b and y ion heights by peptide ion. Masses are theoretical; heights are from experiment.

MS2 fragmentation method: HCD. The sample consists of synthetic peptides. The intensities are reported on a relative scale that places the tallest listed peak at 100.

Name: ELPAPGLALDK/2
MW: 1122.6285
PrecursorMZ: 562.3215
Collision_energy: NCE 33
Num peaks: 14
147.113 4 y1
243.134 10 b2
262.140 5 y2
340.187 2 b3
357.213 68 y7++
375.224 6 y3
392.732 4 y8++
441.258 24 y9++
446.261 9 y4
559.345 3 y5
616.366 10 y6
713.419 100 y7
784.456 14 y8
881.509 27 y9

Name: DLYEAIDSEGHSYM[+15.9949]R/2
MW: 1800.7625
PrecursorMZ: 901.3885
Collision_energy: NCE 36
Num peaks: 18
175.119 22 y1
229.118 100 b2
392.182 54 b3
485.218 5 y3
491.706 5 y8++
521.224 24 b4
549.219 5 y9++
572.250 11 y4
592.261 24 b5
641.280 4 y11++
709.309 9 y5
766.330 22 y6
895.373 5 y7
982.405 21 y8
1097.432 24 y9
1210.516 11 y10
1281.553 9 y11
1410.595 4 y12

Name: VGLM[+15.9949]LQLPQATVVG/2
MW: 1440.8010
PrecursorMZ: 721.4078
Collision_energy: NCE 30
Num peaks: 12
175.108 24 y2
270.181 5 b3
274.176 3 y3
417.217 14 b4
530.301 11 b5
658.359 36 b6
671.372 11 y7
771.443 100 b7
868.496 6 b8
996.555 11 b9
1067.592 8 b10
1168.639 7 b11

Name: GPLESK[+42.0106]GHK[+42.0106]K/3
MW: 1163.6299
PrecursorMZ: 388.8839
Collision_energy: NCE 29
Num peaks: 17
147.113 24 y1
155.081 95 b2
227.642 4 y3++
256.153 4 y4++
268.166 8 b3
317.218 54 y2
341.206 29 y5++
384.722 73 y6++
397.208 5 b4
449.243 46 y7++
454.277 22 y3
505.785 95 y8++
511.299 85 y4
554.311 2 y9++
681.404 22 y5
768.436 100 y6
897.479 30 y7

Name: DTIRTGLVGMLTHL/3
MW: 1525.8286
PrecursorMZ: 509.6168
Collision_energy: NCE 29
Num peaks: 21
132.102 19 y1
217.082 7 b2
269.161 24 y2
307.670 3 y5++
336.181 2 y6++
370.208 23 y3
379.214 10 b7++
385.715 7 y7++
428.748 5 b8++
457.259 3 b9++
483.293 35 y4
599.342 7 y11++
614.333 15 y5
644.336 23 b6
655.884 27 y12++
671.354 81 y6
757.420 100 b7
770.423 13 y7
856.489 15 b8
913.510 13 b9
1044.551 3 b10

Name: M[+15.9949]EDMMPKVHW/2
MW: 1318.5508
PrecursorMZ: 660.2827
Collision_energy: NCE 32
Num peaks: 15
205.097 45 y1
277.085 39 b2
342.156 68 y2
392.112 70 b3
441.224 15 y3
522.244 11 y8++
523.153 33 b4
569.319 9 y4
654.193 8 b5
666.372 100 y5
797.413 29 y6
928.453 28 y7
978.409 10 b8
1043.480 36 y8
1115.468 11 b9